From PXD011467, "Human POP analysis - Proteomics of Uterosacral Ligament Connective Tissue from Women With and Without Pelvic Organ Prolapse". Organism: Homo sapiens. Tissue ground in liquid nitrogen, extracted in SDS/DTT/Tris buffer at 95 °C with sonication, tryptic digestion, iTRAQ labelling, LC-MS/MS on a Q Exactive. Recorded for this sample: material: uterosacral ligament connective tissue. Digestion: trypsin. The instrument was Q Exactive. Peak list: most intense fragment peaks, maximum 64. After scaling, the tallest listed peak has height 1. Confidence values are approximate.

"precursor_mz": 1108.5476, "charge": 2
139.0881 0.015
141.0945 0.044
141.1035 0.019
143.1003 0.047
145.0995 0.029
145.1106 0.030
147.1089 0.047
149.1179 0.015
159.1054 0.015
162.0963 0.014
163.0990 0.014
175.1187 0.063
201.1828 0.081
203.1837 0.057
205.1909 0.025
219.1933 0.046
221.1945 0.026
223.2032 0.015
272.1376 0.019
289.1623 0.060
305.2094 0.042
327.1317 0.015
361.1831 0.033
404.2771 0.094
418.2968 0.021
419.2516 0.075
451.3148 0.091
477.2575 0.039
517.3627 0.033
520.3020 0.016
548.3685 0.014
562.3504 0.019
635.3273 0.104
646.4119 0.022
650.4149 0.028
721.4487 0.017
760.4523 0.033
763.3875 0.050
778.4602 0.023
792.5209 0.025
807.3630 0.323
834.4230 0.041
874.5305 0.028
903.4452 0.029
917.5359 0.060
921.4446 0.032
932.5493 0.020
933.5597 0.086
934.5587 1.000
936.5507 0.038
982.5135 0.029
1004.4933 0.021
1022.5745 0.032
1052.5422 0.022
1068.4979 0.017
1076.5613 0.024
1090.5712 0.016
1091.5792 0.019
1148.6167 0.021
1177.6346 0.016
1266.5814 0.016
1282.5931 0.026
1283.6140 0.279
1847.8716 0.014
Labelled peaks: {"635.3273": "b3", "451.3148": "y1", "419.2516": "b1", "763.3875": "b4", "305.2094": "whole tag", "834.4230": "b5", "936.5507": "y6", "921.4446": "b6", "903.4452": "b6-H2O", "650.4149": "y3", "1076.5613": "precursor-CH4SO++", "1148.6167": "y8", "1004.4933": "b7-CH4SO", "562.3504": "y2-NH3", "1068.4979": "b7", "721.4487": "y4", "520.3020": "b2"}
Best hit: (itraq8)-NTDQASM(ox)PDNTAAQK(itraq8), 0.99
Mods: an iTRAQ 8-plex tag on the N-terminus, oxidation on M7 and an iTRAQ 8-plex tag on K15
Precursor mass error: -8.7 ppm
Share of listed intensity explained: 18%
Bond coverage: 11 of 14
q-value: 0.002
Observed mass: 2215.081 Da
Residues the ladder does not order: P8-D9, N10-T11, A13-Q14